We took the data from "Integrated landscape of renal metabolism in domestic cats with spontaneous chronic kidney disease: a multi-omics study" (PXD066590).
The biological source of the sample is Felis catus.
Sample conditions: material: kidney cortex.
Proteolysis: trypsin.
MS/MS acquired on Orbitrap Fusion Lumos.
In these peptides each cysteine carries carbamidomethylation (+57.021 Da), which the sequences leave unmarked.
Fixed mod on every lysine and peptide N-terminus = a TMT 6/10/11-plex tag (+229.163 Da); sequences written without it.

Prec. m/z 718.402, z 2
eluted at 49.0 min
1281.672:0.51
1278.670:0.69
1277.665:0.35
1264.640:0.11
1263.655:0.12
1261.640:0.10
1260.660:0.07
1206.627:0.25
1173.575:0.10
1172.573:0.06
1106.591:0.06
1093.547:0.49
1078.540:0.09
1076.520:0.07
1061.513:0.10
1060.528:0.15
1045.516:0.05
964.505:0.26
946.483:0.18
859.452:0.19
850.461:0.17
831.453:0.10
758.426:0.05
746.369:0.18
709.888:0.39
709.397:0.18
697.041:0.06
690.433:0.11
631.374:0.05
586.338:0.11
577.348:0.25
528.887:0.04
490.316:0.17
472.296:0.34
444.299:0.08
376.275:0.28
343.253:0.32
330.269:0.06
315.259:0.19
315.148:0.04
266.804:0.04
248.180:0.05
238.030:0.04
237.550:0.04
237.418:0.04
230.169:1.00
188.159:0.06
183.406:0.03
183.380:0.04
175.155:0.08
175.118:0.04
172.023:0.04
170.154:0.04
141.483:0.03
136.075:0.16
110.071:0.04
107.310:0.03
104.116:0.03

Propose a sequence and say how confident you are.
IENCLSNK
Probability: 99%

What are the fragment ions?
230.17 is tag ion | 315.26 is a1 | 343.25 is b1 | 376.28 is y1 | 444.30 is a2 | 472.30 is b2 | 490.32 is y2 | 577.35 is y3 | 586.34 is b3 | 690.43 is y4 | 709.40 is p-H2O++ | 709.89 is p-NH3++ | 746.37 is b4 | 831.45 is a5 | 850.46 is y5 | 859.45 is b5 | 946.48 is b6 | 964.51 is y6 | 1060.53 is b7 | 1076.52 is y7-NH3 | 1093.55 is y7